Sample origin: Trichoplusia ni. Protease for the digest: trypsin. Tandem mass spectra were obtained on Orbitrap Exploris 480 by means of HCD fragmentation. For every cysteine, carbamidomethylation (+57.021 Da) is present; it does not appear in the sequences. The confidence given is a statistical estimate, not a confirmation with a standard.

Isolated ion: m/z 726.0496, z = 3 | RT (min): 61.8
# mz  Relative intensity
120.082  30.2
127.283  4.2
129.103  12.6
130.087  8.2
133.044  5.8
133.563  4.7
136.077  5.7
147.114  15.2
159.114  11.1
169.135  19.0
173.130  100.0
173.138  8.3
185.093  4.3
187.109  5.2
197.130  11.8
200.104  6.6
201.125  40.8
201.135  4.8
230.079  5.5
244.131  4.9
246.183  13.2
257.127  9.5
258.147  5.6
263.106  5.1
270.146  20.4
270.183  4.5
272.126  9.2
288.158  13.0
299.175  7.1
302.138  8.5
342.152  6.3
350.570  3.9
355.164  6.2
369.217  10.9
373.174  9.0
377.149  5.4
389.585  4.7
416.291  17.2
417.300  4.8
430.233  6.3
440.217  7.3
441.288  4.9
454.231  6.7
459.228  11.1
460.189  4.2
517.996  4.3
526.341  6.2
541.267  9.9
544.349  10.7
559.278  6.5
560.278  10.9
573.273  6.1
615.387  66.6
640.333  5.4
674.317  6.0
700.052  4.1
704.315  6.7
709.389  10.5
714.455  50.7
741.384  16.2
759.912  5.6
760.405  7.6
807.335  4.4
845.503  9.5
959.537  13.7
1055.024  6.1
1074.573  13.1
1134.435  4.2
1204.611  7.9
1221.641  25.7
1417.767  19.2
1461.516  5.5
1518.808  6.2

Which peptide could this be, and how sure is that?
SISVDGVTPVFDNMVAQGLVK
ID confidence: almost certain, 99%

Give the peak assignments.
173.130 → a2
615.387 → y6
714.455 → y7
201.125 → b2
120.082 → imm(F)
1221.641 → y11
270.146 → b3-H2O
1417.767 → y13
169.135 → PV-CO internal
416.291 → y4
741.384 → b8-H2O
147.114 → y1
959.537 → y9
246.183 → y2
1074.573 → y10
288.158 → b3
129.103 → y1-H2O
197.130 → PV internal
159.114 → SV-CO internal
459.228 → PVFD internal
369.217 → b4-H2O
544.349 → y5
709.389 → y13++
541.267 → b6-H2O
845.503 → y8
257.127 → AQG internal
272.126 → VDG internal
373.174 → DGVT internal
302.138 → SVD internal
130.087 → y1-NH3
1204.611 → y11-NH3
299.175 → VAQ internal
704.315 → PVFDNM internal
200.104 → AQ internal
559.278 → b6
1518.808 → y14
573.273 → PVFDN internal
759.912 → y14++
258.147 → GVT internal
230.079 → DN internal
377.149 → FDN internal
640.333 → b7-H2O
187.109 → SV internal
263.106 → FD internal
270.183 → GLV internal
460.189 → DNMV internal

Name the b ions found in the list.
b2, b3 and b6.